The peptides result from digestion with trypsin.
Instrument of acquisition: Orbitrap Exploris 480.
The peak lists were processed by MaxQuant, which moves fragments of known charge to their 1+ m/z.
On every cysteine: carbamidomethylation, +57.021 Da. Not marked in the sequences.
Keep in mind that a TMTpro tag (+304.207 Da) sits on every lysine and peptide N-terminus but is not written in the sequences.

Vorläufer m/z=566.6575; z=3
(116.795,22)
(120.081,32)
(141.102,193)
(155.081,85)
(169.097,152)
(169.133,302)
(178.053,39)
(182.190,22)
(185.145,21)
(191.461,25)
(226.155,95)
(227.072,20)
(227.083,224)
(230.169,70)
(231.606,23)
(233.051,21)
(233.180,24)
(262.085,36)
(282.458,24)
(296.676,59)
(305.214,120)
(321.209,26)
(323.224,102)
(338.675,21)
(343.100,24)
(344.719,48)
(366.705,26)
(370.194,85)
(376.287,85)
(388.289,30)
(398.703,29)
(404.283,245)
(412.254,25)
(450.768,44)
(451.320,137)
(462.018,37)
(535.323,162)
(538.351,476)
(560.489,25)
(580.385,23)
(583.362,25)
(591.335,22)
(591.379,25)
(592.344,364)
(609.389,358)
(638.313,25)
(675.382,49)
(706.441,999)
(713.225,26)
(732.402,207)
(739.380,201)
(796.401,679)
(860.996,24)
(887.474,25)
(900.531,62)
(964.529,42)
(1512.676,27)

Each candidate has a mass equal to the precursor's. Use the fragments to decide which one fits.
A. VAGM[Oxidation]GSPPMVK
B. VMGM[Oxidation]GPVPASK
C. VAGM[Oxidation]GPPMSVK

Answer: B (VMGM[Oxidation]GPVPASK).

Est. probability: 0.99
Assignments:
m/z 141.102: internal PA-CO
m/z 155.081: internal GP
m/z 169.097: internal PA
m/z 262.085: internal GM[Oxidation]G
m/z 305.214: tag ion
m/z 344.719: y4-H2O++
m/z 376.287: a1+
m/z 404.283: b1+
m/z 451.320: y1+
m/z 535.323: b2+
m/z 538.351: y2+
m/z 591.379: y3-H2O+
m/z 592.344: b3+
m/z 609.389: y3+
m/z 675.382: b4-CH4SO+
m/z 706.441: y4+
m/z 732.402: b5-CH4SO+
m/z 739.380: b4+
m/z 796.401: b5+